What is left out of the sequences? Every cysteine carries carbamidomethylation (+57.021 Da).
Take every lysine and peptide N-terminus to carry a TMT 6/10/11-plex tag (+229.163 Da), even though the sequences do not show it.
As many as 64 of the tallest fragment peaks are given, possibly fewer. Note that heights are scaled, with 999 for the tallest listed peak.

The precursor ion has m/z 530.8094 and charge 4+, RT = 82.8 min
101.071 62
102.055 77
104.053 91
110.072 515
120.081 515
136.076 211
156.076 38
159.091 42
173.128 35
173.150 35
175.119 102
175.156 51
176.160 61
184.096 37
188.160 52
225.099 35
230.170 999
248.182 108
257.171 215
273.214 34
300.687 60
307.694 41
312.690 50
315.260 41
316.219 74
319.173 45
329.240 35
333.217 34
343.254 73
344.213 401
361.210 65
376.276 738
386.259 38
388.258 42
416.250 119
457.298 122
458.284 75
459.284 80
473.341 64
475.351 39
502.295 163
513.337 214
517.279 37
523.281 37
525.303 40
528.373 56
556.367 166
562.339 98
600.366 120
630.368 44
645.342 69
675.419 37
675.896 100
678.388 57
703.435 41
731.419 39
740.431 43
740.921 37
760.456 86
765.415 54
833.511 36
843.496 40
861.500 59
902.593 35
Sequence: MLGFSLKDEQHK
Assignment confidence: 99%
Molecular formula: C87[13C]12H161N20[15N]3O25S
Calculated monoisotopic mass: 2119.2068 Da
Cleavages seen: 6 of 11
Observed mass: 2119.208 Da
Peak identities: 230.17: tag ion; 376.28: y1; 110.07: immonium H; 120.08: immonium F; 257.17: y2++; 513.34: y2; 675.90: b8++; 104.05: immonium M; 102.06: immonium E; 361.21: b1; 101.07: immonium Q; 678.39: b4; 765.42: b5; 312.69: y3-NH3++; 731.42: b9-H2O++; 333.22: a1

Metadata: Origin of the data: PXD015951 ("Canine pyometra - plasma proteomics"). The sample comes from Canis lupus familiaris. Sample conditions: material: blood plasma. The protease used was trypsin. Data acquired on Q Exactive Plus.